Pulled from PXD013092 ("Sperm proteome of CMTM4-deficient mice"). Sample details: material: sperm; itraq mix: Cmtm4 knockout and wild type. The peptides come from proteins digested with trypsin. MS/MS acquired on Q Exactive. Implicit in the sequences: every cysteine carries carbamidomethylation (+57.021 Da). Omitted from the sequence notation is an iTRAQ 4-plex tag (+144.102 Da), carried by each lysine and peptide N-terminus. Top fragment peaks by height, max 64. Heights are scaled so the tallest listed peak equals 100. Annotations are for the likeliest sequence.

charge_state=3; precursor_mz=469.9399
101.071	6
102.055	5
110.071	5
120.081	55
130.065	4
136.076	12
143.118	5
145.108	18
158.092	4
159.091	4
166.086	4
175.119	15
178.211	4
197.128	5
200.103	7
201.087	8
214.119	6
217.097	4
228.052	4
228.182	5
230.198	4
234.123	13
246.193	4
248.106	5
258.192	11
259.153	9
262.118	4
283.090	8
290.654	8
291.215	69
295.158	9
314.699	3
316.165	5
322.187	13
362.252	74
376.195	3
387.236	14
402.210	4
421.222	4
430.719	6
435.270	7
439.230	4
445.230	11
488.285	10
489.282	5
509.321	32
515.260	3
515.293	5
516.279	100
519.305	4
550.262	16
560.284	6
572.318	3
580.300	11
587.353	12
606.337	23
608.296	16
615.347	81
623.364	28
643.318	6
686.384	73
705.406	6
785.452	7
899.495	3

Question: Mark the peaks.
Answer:
| m/z | ion |
|---|---|
| 291.22 | y1 +K |
| 362.25 | y2 +A |
| 509.32 | y3 +F |
| 258.19 | b1 +L |
| 387.24 | b2 +E |
| 515.29 | b3 +Q |
| 572.32 | b4 +G |
| 899.50 | b7 +VDL |
| 230.20 | a1 |
| 101.07 | Imm-Q |
| 102.06 | Imm-E |
| 120.08 | Imm-F |
| 145.11 | tag ion |

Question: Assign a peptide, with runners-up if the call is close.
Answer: LEQGVDLFAK
Confidence: high

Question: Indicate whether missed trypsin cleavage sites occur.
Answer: There are none.

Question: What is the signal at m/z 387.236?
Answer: The annotation at m/z 387.236 is b2, which stands for the first 2 residues (LE), charge 1+.

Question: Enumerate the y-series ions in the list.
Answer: y1, y2 and y3.